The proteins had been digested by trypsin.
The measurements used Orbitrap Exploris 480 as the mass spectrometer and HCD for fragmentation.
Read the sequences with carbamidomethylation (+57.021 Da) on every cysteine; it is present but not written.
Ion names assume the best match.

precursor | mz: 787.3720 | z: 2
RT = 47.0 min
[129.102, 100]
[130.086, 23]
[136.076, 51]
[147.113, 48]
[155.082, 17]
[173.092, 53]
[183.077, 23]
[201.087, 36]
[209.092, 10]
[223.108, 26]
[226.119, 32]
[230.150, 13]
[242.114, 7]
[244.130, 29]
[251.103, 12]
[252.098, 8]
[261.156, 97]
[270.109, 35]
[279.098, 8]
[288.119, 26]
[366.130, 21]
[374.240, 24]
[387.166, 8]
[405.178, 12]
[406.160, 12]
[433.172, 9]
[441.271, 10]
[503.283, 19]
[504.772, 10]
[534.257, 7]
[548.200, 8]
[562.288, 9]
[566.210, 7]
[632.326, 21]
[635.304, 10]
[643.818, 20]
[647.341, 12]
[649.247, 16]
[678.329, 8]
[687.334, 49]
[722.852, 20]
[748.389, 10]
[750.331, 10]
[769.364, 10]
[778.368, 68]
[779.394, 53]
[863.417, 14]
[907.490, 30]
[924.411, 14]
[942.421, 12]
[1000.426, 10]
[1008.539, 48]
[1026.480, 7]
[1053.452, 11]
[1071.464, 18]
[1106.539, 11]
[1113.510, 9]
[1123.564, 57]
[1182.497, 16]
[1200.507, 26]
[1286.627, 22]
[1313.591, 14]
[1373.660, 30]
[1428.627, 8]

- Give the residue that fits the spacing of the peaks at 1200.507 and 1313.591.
  The two peaks differ by 113.084; this matches leucine or isoleucine (L/I), residue mass 113.084.

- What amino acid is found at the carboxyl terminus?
  K, that is, lysine.

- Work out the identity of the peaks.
  147.113 → y(1)
261.156 → y(2)
374.240 → y(3)
503.283 → y(4)
632.326 → y(5)
779.394 → y(6)
907.490 → y(7)
1008.539 → y(8)
504.772 → y(8)++
1123.564 → y(9)
562.288 → y(9)++
1286.627 → y(10)
643.818 → y(10)++
1373.660 → y(11)
687.334 → y(11)++
722.852 → y(12)++
201.087 → b(2)
288.119 → b(3)
566.210 → b(5)
942.421 → b(8)
1071.464 → b(9)
1200.507 → b(10)
1313.591 → b(11)
129.102 → y(1)-H2O
130.086 → y(1)-NH3
244.130 → y(2)-NH3
1106.539 → y(9)-NH3
635.304 → y(10)-NH3++
678.329 → y(11)-H2O++
183.077 → b(2)-H2O
270.109 → b(3)-H2O
433.172 → b(4)-H2O
548.200 → b(5)-H2O
649.247 → b(6)-H2O
924.411 → b(8)-H2O
1053.452 → b(9)-H2O
1182.497 → b(10)-H2O
173.092 → a(2)
778.368 → precursor-H2O++
223.108 → int(SY-CO)
230.150 → int(TK)
251.103 → int(SY)
279.098 → int(YD)
366.130 → int(SYD)
406.160 → int(FEE)
534.257 → int(KFEE)
136.076 → immonium Y

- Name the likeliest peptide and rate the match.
  1. EASYDTKFEEINK | 99%

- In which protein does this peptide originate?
  Beta-conglycinin alpha subunit 1 (CG-3, P0DO16, Glycine max), residues 343 to 355; number of other genes with the same peptide: 11.